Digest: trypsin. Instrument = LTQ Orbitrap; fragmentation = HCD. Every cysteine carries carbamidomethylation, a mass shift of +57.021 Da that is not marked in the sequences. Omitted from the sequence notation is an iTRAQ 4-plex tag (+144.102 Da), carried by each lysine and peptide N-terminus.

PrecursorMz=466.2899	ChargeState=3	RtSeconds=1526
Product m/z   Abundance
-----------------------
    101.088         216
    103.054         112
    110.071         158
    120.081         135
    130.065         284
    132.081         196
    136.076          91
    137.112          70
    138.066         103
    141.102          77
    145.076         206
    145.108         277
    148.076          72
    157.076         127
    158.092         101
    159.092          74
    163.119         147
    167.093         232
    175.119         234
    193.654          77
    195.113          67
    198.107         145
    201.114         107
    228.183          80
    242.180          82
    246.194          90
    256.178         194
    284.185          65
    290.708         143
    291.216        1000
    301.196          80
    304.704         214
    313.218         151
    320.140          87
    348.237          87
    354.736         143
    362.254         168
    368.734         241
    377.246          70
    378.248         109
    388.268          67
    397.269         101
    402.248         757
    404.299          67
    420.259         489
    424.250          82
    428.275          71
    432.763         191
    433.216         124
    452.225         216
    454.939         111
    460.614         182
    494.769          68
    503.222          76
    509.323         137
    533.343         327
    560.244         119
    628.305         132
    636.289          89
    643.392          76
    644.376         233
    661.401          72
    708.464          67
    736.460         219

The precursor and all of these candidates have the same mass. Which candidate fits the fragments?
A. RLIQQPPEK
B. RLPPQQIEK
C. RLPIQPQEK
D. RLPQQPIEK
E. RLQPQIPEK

Answer: B

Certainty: 99%
Fragment annotation: y1 291.216 | y2 420.259 | y3 533.343 | y4 661.401 | b3 2+ 256.178 | b4 2+ 304.704 | b5 736.460 | b5 2+ 368.734 | b6 2+ 432.763 | y2-H2O 402.248 | y4-H2O 643.392 | y4-NH3 644.376 | b2-NH3 397.269 | b6-NH3 2+ 424.250 | a5 708.464 | p-NH3 3+ 460.614 | int PP 195.113 | cleaved tag 145.108